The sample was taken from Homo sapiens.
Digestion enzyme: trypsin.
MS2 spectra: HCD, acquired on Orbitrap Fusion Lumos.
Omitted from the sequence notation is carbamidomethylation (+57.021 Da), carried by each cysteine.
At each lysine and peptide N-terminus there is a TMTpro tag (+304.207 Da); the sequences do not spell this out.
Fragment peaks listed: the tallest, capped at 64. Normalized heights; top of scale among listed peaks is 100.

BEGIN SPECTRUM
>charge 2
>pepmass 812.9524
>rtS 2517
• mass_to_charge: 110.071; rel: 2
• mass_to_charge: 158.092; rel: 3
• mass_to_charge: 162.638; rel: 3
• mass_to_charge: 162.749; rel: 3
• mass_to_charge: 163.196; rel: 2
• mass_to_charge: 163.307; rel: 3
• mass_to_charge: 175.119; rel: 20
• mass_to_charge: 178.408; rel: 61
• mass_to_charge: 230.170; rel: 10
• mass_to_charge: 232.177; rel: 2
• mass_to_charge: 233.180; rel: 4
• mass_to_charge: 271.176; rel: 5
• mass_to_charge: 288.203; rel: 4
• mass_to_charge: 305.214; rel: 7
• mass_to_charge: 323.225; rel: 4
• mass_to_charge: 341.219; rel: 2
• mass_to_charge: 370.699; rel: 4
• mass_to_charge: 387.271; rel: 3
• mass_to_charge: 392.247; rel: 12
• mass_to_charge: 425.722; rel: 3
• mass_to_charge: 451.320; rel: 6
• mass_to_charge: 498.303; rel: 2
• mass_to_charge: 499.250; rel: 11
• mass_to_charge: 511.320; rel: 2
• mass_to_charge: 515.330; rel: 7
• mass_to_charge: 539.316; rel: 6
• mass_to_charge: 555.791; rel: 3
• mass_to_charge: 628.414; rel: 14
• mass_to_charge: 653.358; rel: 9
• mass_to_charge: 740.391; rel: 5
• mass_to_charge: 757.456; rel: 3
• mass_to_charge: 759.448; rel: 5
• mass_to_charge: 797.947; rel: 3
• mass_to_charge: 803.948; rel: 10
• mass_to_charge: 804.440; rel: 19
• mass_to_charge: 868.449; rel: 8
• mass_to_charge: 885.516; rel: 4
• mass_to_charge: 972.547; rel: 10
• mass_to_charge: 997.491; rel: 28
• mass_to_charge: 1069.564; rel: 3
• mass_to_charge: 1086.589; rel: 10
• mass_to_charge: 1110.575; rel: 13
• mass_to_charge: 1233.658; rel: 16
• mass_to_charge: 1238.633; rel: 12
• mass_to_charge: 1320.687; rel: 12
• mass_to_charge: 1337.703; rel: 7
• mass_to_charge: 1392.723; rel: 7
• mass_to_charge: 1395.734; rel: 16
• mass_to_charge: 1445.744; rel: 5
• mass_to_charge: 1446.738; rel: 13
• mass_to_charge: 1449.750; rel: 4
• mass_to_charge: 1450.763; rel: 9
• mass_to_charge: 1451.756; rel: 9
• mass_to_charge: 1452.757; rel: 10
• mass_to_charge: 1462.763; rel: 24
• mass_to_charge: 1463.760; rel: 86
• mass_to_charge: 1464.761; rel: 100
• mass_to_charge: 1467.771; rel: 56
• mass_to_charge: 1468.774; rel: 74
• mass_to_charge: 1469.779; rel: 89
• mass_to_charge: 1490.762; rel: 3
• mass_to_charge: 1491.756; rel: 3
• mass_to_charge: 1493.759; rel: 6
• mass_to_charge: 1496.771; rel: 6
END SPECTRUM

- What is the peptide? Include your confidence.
  SFNSQEIQVLR
Probability: 0.99

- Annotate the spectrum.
  997.49 (b6), 175.12 (y1), 804.44 (prec-NH3++), 1233.66 (y10), 628.41 (y5), 1110.58 (b7), 392.25 (b1), 1320.69 (b9-NH3), 1238.63 (b8), 499.25 (QEIQ internal), 1086.59 (y9), 803.95 (prec-H2O++), 972.55 (y8), 653.36 (b3), 868.45 (b5), 1337.70 (b9), 515.33 (y4), 305.21 (cleaved tag), 539.32 (b2), 271.18 (y2-NH3), 740.39 (b4), 288.20 (y2), 885.52 (y7), 387.27 (y3), 1069.56 (y9-NH3), 158.09 (y1-NH3), 757.46 (y6), 498.30 (y4-NH3), 511.32 (a2), 341.22 (IQV internal)

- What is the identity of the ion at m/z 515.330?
  m/z 515.330 is identified as y4, representing the last 4 residues (QVLR), charge 1+.

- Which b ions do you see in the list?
  b1, b2, b3, b4, b5, b6, b7, b8 and b9.

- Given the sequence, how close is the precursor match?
  With a calculated m/z of 812.9525, the error comes to -0.2 ppm.